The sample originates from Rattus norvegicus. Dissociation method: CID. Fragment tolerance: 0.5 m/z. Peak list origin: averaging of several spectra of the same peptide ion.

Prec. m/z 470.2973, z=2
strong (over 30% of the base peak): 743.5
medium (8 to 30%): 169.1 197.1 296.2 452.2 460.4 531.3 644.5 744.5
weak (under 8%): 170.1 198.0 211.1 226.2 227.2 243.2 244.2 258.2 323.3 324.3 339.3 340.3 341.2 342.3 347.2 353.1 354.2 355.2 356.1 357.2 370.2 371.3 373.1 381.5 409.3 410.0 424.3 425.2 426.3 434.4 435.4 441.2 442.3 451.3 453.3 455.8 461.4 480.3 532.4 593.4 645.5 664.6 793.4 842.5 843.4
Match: PVVLALAEK
Reliability: 99%
Share of listed intensity explained: 71%
Order not shown by the fragments: A7-E8
Annotation: [(347.2, "y3"), (460.4, "y4"), (531.3, "y5"), (644.5, "y6"), (743.5, "y7"), (842.5, "y8"), (197.1, "b2"), (296.2, "b3"), (409.3, "b4"), (593.4, "b6"), (793.4, "b8"), (169.1, "a2"), (532.4, "y5 iso1"), (645.5, "y6 iso1"), (744.5, "y7 iso1"), (843.4, "y8 iso1")]